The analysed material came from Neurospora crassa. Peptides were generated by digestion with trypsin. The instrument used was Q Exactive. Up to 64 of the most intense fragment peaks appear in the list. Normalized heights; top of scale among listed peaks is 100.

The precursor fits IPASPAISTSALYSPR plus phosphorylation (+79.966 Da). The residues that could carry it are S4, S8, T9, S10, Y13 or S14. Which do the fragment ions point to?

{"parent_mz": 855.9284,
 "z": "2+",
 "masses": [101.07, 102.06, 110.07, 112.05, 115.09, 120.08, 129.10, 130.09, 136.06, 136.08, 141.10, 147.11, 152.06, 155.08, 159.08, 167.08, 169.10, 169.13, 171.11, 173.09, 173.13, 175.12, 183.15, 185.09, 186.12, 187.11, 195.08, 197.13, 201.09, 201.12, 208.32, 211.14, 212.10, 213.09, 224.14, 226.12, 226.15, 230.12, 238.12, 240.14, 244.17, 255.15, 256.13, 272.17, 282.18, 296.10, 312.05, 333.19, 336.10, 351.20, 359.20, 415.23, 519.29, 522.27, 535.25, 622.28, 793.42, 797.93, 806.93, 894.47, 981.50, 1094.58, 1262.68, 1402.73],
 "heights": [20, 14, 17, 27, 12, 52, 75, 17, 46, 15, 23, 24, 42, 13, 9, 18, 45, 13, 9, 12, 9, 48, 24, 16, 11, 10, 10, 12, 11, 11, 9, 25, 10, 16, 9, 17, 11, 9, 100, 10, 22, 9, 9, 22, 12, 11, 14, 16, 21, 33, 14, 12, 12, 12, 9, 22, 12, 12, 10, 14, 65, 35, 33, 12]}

The site turns out to be S4: IPAS(+79.97)PAISTSALYSPR. The ion evidence from y9 at 981.50, y10 at 1094.58 and y12 at 1262.68 matches a modified S4 and not a modification on S8. The evidence from y9 at 981.50, y10 at 1094.58 and y12 at 1262.68 fits S4 and not T9. The ions y9 at 981.50, y10 at 1094.58 and y12 at 1262.68 fit S4 and not S10.

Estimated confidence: 99%
Annotated peaks: 175.12: y1, 272.17: y2, 359.20: y3, 522.27: y4, 793.42: y7, 894.47: y8, 981.50: y9, 1094.58: y10, 1262.68: y12, 211.14: b2, 282.18: b3, 255.15: y2-NH3, 1402.73: y14-H3PO4, 351.20: b4-H3PO4, 519.29: b6-H3PO4, 183.15: a2, 336.10: int(PAS(+79.97)), 136.08: imm. Y